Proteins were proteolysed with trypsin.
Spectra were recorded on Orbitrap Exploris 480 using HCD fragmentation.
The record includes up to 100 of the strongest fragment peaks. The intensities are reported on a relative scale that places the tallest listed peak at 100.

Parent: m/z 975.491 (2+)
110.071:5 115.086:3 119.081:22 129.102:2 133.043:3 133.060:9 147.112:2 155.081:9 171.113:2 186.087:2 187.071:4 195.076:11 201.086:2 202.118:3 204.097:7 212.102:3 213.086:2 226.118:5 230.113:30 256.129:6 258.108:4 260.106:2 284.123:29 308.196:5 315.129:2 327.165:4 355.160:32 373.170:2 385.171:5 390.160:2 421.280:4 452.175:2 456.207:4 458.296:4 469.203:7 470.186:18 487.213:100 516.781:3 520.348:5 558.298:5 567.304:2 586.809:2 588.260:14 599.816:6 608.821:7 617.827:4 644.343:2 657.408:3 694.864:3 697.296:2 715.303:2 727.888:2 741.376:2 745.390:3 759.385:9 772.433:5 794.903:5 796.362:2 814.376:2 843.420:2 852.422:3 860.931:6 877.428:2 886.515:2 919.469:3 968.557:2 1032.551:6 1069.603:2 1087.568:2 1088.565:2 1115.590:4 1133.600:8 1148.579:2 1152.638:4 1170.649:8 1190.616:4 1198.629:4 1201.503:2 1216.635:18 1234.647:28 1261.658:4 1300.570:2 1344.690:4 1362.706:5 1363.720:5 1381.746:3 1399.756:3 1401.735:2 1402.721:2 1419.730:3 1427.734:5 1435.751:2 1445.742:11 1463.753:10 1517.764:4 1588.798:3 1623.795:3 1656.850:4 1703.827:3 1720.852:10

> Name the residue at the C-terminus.
Asparagine (N).

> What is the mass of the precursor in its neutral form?
1948.967 Da, which is the difference m/z − 1.00728 multiplied by 2.

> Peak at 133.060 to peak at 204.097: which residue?
The step is 71.037; alanine (A) has residue mass 71.037 and matches it.

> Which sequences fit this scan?
TQPPLIVHDM[+15.9949]LTTPGEAN
How sure: highly likely, 90%

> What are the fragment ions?
110.071 (Imm-H), 133.060 (y1), 155.081 (int. PG), 186.087 (y2-H2O), 187.071 (y2-NH3), 201.086 (int. EA), 202.118 (a2), 204.097 (y2), 212.102 (b2-H2O), 213.086 (b2-NH3), 226.118 (int. QP), 230.113 (b2), 256.129 (int. TPG), 258.108 (int. GEA), 284.123 (int. PGE), 308.196 (int. PPL), 315.129 (y3-H2O), 327.165 (b3), 355.160 (int. PGEA), 385.171 (int. TPGE), 390.160 (y4), 421.280 (int. PPLI), 469.203 (y5-H2O), 470.186 (y5-NH3), 487.213 (y5), 520.348 (int. PPLIV), 588.260 (y6), 657.408 (int. PPLIVH), 852.422 (y16-NH3 2+), 860.931 (y16 2+), 886.515 (b8), 1148.579 (b10), 1201.503 (y11), 1261.658 (b11), 1300.570 (y12), 1344.690 (b12-H2O), 1362.706 (b12), 1363.720 (b12 13C), 1399.756 (b13-CH4SO), 1435.751 (a13), 1445.742 (b13-H2O), 1463.753 (b13), 1623.795 (y15), 1656.850 (y16-CH4SO), 1703.827 (y16-NH3), 1720.852 (y16)